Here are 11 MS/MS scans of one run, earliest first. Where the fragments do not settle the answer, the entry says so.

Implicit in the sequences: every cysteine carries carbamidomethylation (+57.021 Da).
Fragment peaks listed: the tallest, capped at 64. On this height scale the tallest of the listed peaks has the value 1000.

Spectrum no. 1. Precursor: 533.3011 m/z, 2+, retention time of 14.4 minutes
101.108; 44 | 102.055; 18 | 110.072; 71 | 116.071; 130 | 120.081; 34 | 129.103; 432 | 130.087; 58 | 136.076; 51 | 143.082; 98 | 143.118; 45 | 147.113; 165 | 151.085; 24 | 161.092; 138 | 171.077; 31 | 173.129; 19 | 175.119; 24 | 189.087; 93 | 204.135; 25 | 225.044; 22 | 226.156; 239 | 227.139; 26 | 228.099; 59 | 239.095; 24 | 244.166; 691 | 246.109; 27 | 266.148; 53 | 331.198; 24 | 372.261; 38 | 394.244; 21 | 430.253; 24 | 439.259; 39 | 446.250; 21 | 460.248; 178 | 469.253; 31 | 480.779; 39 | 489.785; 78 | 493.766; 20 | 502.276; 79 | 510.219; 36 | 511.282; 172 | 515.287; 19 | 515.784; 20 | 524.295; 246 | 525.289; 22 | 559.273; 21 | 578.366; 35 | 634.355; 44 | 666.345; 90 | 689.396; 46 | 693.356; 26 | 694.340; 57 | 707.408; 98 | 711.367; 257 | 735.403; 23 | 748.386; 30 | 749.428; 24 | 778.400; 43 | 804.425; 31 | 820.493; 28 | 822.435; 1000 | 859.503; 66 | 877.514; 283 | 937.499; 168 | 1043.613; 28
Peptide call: STGIEAIKPK + a sodium ion in place of a proton (+21.982 Da) (site open)
Match confidence: 90%
Interpreted peaks:
101.108 imm. K
129.103 y1-H2O
130.087 y1-NH3
147.113 y1
161.092 a2
171.077 b2-H2O
189.087 b2
226.156 y2-H2O
227.139 y2-NH3
228.099 b3-H2O
244.166 y2
246.109 b3
372.261 y3
430.253 y8-H2O++
439.259 y8++
460.248 b9++
480.779 y9-H2O++
489.785 y9++
510.219 b5
524.295 p-H2O++
666.345 a7
689.396 y6-H2O
694.340 b7
707.408 y6
804.425 b8-H2O
820.493 y7
822.435 b8
859.503 y8-H2O
877.514 y8

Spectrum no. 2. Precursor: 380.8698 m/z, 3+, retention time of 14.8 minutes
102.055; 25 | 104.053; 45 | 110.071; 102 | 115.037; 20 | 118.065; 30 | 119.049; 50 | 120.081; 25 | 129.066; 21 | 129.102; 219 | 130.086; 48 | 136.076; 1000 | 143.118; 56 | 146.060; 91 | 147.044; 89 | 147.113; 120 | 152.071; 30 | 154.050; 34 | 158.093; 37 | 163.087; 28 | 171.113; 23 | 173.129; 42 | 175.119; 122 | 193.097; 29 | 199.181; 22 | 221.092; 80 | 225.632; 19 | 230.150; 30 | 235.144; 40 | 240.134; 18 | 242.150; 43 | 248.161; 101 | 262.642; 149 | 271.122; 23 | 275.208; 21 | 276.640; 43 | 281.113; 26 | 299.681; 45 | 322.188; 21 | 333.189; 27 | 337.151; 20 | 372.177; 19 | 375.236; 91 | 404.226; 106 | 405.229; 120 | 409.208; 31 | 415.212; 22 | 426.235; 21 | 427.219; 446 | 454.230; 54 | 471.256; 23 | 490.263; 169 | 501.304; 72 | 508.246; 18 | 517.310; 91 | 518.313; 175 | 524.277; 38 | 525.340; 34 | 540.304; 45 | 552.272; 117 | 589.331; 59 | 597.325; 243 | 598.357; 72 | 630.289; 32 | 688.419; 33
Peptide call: [Delta:H(2)C(2)]-MRTHVDSLR
Match confidence: 30%
Interpreted peaks:
104.053 imm. M
110.071 imm. H
158.093 y1-NH3
175.119 y1
276.640 b4++
375.236 y3
415.212 b3
490.263 y4
524.277 a4
552.272 b4
589.331 y5

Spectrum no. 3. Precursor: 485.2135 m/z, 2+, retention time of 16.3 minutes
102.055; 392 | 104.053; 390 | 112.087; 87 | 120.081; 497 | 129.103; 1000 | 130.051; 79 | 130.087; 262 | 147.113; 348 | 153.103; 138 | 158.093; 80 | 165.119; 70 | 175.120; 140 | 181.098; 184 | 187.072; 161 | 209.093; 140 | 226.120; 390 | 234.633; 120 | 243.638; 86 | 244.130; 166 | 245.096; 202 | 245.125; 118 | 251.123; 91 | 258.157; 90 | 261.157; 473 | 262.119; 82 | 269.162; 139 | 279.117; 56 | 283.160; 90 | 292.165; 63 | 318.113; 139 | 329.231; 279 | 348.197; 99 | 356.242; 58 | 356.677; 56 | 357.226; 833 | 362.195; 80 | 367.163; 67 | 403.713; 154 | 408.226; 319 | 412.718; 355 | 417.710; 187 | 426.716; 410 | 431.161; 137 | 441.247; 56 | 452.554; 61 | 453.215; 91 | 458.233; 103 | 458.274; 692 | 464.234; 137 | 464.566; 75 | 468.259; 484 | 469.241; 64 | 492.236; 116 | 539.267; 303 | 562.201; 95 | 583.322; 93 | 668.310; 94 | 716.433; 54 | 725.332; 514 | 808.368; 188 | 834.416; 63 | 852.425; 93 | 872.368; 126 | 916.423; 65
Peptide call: PM[Oxidation]GEMFNK
Match confidence: 99%
PTMs: oxidation on M2; Calculated monoisotopic mass: 968.4096 Da; Backbone bonds with an ion: 7 of 7; Specificity: one end was not made by the enzyme
Interpreted peaks:
102.055 imm. E
104.053 imm. M
120.081 imm. F
129.103 y1-H2O
130.087 y1-NH3
147.113 y1
181.098 b2-CH4SO
244.130 y2-NH3
245.096 b2
261.157 y2
318.113 int. GEM
367.163 b4-CH4SO
408.226 y3
431.161 b4
453.215 p-CH4SO++
539.267 y4
562.201 b5
668.310 y5
725.332 y6
808.368 y7-CH4SO
872.368 y7

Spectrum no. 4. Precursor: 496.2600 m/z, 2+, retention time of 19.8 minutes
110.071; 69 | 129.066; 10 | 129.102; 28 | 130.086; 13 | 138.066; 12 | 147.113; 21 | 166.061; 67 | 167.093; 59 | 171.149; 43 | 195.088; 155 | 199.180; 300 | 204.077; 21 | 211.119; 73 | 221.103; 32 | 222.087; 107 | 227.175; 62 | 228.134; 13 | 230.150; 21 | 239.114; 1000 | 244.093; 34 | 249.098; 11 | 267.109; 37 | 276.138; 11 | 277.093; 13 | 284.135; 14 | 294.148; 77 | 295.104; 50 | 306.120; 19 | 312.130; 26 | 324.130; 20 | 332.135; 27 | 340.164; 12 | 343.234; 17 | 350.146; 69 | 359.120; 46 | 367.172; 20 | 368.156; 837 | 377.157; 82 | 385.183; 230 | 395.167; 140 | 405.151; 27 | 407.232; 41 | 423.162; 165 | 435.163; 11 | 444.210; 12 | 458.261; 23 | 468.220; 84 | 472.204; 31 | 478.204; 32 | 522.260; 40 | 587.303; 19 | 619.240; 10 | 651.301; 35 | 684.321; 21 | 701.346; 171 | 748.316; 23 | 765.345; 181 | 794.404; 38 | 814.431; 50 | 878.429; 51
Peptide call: LLNEDIM[Oxidation]K
Match confidence: 99%
PTMs: oxidation on M7; Calculated monoisotopic mass: 990.5056 Da; Backbone bonds with an ion: 7 of 7; Specificity: one end was not made by the enzyme
Interpreted peaks:
129.102 y1-H2O
130.086 y1-NH3
147.113 y1
199.180 a2
227.175 b2
230.150 y2-CH4SO
276.138 y2-H2O
294.148 y2
343.234 y3-CH4SO
407.232 y3
458.261 y4-CH4SO
522.260 y4
587.303 y5-CH4SO
651.301 y5
701.346 y6-CH4SO
748.316 y6-NH3
765.345 y6
814.431 y7-CH4SO
878.429 y7

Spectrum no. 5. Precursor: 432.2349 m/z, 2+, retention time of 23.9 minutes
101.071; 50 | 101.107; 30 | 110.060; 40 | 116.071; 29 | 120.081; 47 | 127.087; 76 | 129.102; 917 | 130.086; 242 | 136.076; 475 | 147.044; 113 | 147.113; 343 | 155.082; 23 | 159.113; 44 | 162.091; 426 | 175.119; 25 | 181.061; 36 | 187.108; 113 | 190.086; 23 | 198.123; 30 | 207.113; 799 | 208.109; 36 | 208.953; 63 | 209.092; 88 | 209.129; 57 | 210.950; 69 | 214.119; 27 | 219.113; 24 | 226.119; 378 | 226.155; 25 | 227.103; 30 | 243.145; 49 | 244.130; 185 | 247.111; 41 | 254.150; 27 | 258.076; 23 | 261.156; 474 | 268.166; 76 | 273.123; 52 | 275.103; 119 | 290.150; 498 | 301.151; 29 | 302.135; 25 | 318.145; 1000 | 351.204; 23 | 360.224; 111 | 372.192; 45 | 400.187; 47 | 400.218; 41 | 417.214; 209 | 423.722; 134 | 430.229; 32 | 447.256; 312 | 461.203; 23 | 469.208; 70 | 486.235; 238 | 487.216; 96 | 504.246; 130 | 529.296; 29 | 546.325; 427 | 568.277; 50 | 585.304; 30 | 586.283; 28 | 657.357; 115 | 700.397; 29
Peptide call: [Delta:H(2)C(2)]-YQVSVNK
Match confidence: 90%
PTMs: an acetaldehyde adduct on the N-terminus; Calculated monoisotopic mass: 862.4549 Da; Backbone bonds with an ion: 6 of 6
Interpreted peaks:
101.071 imm. Q
101.107 imm. K
129.102 y1-H2O
130.086 y1-NH3
136.076 imm. Y
147.113 y1
159.113 int. VS-CO
162.091 a1
187.108 int. VS
190.086 b1
214.119 int. VN
243.145 y2-H2O
244.130 y2-NH3
261.156 y2
290.150 a2
301.151 int. SVN
318.145 b2
360.224 y3
400.187 b3-NH3
400.218 int. VSVN
417.214 b3
423.722 p-NH3++
430.229 y4-NH3
447.256 y4
486.235 b4-H2O
487.216 b4-NH3
504.246 b4
529.296 y5-NH3
546.325 y5
585.304 b5-H2O
586.283 b5-NH3
657.357 y6-NH3

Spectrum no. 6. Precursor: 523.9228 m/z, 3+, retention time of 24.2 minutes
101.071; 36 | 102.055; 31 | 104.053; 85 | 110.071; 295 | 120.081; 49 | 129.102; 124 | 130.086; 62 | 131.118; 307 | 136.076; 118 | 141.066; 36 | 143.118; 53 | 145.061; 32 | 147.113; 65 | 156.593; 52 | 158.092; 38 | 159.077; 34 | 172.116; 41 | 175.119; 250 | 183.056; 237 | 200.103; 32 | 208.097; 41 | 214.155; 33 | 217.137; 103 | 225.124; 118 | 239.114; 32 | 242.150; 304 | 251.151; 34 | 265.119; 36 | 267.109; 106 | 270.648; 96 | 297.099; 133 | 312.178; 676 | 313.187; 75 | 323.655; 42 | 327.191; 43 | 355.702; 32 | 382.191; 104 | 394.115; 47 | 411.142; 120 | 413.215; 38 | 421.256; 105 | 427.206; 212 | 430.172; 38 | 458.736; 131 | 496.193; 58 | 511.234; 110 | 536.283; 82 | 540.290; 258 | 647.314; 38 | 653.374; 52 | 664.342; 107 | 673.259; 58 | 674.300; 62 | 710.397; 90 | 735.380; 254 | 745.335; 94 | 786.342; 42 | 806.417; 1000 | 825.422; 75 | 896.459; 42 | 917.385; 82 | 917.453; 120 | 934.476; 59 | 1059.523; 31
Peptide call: MLHEYAN[Deamidated]GLLDHR
Match confidence: 99%
PTMs: deamidation on N7; Calculated monoisotopic mass: 1568.7406 Da; Backbone bonds with an ion: 10 of 12
Interpreted peaks:
102.055 imm. E
104.053 imm. M
110.071 imm. H
136.076 imm. Y
156.593 y2++
158.092 y1-NH3
175.119 y1
217.137 a2
239.114 int. HE-CO
251.151 int. LH
267.109 int. HE
270.648 y4++
312.178 y2
327.191 y5++
355.702 y6++
382.191 b3
413.215 y7++
427.206 y3
430.172 int. HEY
511.234 b4
540.290 y4
653.374 y5
674.300 b5
710.397 y6
745.335 b6
825.422 y7
896.459 y8
917.385 b8
1059.523 y9

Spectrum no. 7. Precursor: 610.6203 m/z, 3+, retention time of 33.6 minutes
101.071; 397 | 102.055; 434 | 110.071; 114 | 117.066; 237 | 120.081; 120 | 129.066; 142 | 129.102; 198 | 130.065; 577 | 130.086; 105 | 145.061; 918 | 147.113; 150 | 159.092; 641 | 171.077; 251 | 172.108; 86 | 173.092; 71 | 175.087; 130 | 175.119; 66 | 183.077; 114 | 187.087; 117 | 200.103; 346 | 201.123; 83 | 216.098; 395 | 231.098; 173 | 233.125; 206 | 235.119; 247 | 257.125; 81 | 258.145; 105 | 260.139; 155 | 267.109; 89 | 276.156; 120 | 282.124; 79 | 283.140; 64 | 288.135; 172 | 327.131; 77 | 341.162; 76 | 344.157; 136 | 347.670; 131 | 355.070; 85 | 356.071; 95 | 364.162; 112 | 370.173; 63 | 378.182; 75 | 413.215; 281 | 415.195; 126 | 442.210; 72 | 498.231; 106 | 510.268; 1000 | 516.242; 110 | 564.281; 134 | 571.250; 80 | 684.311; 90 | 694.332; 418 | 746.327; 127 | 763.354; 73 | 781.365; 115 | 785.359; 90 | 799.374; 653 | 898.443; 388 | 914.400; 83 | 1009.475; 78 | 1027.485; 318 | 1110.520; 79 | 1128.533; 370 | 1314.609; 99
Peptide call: SGAQATWTEVSW[Oxidation]PHEK
Match confidence: 75%
Interpreted peaks:
101.071 imm. Q
102.055 imm. E
110.071 imm. H
117.066 a2
129.066 int. GA
129.102 y1-H2O
130.086 y1-NH3
145.061 b2
147.113 y1
159.092 imm. W
172.108 int. AQ-CO
173.092 int. AT
200.103 int. AQ
216.098 b3
231.098 int. TE
235.119 int. PH
257.125 int. GAQ
258.145 y2-H2O
260.139 int. TW-CO
267.109 int. HE
276.156 y2
288.135 int. TW
327.131 b4-NH3
344.157 b4
347.670 y5-H2O++
364.162 int. PHE
413.215 y3
415.195 b5
498.231 b6-H2O
510.268 y4
516.242 b6
684.311 b7-H2O
694.332 y5-H2O
781.365 y6-H2O
785.359 b8-H2O
799.374 y6
898.443 y7
914.400 b9-H2O
1009.475 y8-H2O
1027.485 y8
1110.520 y9-H2O
1128.533 y9
1314.609 y10

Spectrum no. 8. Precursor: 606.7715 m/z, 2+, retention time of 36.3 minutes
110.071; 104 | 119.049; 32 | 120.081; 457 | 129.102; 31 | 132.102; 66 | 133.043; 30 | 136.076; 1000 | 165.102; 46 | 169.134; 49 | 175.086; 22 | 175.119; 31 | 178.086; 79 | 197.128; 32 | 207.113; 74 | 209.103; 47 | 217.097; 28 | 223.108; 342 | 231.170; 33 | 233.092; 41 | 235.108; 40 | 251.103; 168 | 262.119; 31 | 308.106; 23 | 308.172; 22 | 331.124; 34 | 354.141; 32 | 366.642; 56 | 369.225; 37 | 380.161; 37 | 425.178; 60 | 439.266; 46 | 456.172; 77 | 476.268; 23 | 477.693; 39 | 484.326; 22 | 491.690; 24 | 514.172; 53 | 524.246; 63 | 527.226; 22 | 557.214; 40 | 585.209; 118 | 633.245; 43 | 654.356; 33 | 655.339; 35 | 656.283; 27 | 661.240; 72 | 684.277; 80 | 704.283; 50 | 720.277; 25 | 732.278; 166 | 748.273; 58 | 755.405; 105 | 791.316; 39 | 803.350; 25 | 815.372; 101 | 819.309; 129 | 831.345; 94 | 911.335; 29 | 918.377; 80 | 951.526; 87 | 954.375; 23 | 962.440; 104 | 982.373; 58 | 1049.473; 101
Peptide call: YSFCTDHAVL
Match confidence: 99%
PTMs: only the fixed ones; Calculated monoisotopic mass: 1211.5281 Da; Backbone bonds with an ion: 8 of 9; Specificity: one end was not made by the enzyme
Interpreted peaks:
110.071 imm. H
120.081 imm. F
132.102 y1
133.043 imm. C(cam)
136.076 imm. Y
207.113 int. SF-CO
209.103 int. HA
217.097 int. SF-H2O
223.108 a2
231.170 y2
233.092 b2-H2O
235.108 int. SF
251.103 b2
308.106 int. FC
308.172 int. HAV
354.141 int. TDH
380.161 b3-H2O
425.178 int. TDHA
439.266 y4
456.172 b7++
491.690 b8++
514.172 int. CTDH
655.339 y6
815.372 y7
911.335 b7
954.375 a8
962.440 y8
982.373 b8
1049.473 y9

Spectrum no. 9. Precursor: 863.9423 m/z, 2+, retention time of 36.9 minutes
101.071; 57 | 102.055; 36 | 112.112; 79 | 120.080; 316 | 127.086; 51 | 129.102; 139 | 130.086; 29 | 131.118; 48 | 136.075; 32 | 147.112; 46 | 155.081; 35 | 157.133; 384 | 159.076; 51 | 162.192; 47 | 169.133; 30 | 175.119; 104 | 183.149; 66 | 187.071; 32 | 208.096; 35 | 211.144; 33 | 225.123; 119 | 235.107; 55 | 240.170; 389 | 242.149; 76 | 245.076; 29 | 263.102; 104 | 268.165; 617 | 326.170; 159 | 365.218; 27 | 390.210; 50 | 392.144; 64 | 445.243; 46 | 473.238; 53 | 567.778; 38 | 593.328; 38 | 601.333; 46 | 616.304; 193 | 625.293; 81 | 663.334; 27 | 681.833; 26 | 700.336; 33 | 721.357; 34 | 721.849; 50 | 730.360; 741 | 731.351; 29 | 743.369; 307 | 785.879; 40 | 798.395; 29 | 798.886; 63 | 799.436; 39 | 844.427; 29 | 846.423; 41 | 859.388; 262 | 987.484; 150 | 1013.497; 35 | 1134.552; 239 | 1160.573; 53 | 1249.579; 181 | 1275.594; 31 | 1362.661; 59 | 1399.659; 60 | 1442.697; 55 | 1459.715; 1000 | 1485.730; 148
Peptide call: [Delta:H(2)C(2)]-LQPLDFKENPEQSR
Match confidence: 65%
Interpreted peaks:
101.071 imm. Q
102.055 imm. E
112.112 a1
120.080 imm. F
175.119 y1
183.149 int. PL-CO
211.144 int. PL
235.107 int. DF-CO
240.170 a2
263.102 int. DF
268.165 b2
326.170 int. PLD
365.218 b3
390.210 y3
473.238 int. PLDF
567.778 y9++
593.328 b5
601.333 int. PLDFK
616.304 y5
625.293 y10++
681.833 y11++
721.357 y12-H2O++
721.849 y12-NH3++
785.879 y13-NH3++
859.388 y7
987.484 y8
1134.552 y9
1249.579 y10
1362.661 y11
1442.697 y12-NH3
1459.715 y12

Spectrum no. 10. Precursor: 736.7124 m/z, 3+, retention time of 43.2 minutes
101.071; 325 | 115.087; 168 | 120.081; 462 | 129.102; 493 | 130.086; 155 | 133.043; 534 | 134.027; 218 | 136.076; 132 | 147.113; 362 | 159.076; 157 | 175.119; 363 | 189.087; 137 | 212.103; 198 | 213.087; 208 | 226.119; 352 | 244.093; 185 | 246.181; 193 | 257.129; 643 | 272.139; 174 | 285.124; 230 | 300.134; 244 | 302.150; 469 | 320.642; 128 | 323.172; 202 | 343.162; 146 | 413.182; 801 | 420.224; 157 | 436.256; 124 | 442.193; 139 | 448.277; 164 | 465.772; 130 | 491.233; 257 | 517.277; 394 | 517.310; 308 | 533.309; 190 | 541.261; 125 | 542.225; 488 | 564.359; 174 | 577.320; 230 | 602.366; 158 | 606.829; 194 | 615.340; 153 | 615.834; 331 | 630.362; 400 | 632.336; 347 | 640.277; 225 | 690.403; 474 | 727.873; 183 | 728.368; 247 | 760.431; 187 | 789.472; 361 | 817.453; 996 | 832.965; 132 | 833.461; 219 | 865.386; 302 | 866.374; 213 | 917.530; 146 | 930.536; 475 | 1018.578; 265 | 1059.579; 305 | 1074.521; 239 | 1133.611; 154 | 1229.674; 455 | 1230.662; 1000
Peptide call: TSCPPPPQIPN[Deamidated]TQVIETTVK
Match confidence: 95%
PTMs: deamidation on N11; Calculated monoisotopic mass: 2207.1144 Da; Backbone bonds with an ion: 14 of 19
Interpreted peaks:
101.071 imm. Q
129.102 y1-H2O
130.086 y1-NH3
133.043 imm. C(cam)
147.113 y1
189.087 b2
246.181 y2
323.172 int. PPQ
420.224 int. PPPQ
436.256 int. PPQI
442.193 int. PN[Deamidated]TQ
448.277 y4
517.277 int. PPPPQ
533.309 int. PPPQI
541.261 int. PN[Deamidated]TQV
577.320 y5
606.829 y11-H2O++
615.834 y11++
630.362 int. PPPPQI
640.277 b6
690.403 y6
789.472 y7
833.461 y15++
865.386 b8
917.530 y8
1018.578 y9
1133.611 y10
1230.662 y11

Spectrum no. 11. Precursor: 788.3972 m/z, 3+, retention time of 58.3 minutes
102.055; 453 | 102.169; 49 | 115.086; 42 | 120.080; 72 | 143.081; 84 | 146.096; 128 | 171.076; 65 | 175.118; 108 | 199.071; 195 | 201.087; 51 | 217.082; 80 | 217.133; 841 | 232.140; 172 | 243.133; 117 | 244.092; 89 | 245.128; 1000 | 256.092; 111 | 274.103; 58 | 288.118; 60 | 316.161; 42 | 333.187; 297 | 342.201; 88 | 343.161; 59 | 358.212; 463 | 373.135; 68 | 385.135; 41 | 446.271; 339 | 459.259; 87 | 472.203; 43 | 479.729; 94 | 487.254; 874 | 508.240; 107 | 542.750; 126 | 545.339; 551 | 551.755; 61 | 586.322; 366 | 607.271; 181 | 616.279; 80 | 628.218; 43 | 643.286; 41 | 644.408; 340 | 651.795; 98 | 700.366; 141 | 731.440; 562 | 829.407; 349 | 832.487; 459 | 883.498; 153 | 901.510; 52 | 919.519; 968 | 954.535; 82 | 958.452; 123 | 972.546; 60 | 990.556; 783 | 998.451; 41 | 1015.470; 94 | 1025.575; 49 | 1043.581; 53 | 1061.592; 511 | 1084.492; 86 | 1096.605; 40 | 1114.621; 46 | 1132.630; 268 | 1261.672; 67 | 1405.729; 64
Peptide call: [Delta:H(2)C(2)]-AFLEVNEEGSEAAASTSVVITGR
Match confidence: 85%
PTMs: an acetaldehyde adduct on the N-terminus; Calculated monoisotopic mass: 2362.1652 Da; Backbone bonds with an ion: 21 of 22
Interpreted peaks:
102.055 imm. E
115.086 int. AA-CO
120.080 imm. F
143.081 int. AA
175.118 y1
199.071 int. SE-H2O
201.087 int. EA
217.082 int. SE
217.133 a2
232.140 y2
243.133 int. LE
244.092 int. NE
245.128 b2
256.092 int. EGS-H2O
274.103 int. EGS
288.118 int. SEA
316.161 y3-NH3
333.187 y3
342.201 int. LEV
343.161 int. EVN
358.212 b3
373.135 int. NEE
446.271 y4
459.259 a4
472.203 int. EVNE
487.254 b4
545.339 y5
586.322 b5
644.408 y6
700.366 b6
731.440 y7
829.407 b7
832.487 y8
901.510 y9-H2O
919.519 y9
958.452 b8
972.546 y10-H2O
990.556 y10
998.451 b9-NH3
1015.470 b9
1043.581 y11-H2O
1061.592 y11
1084.492 b10-H2O
1114.621 y12-H2O
1132.630 y12
1261.672 y13
1405.729 y15

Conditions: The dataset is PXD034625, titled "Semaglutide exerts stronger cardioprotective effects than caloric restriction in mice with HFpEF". Sample organism: Mus musculus. Aged female mice were fed a high-fat diet with angiotensin II infusion to model HFpEF, then treated with semaglutide, vehicle or pair feeding, and compared with chow controls. Left ventricle and plasma proteomes were measured. Sample details: material: blood plasma. Digestion protease: trypsin. The fragments were produced by HCD.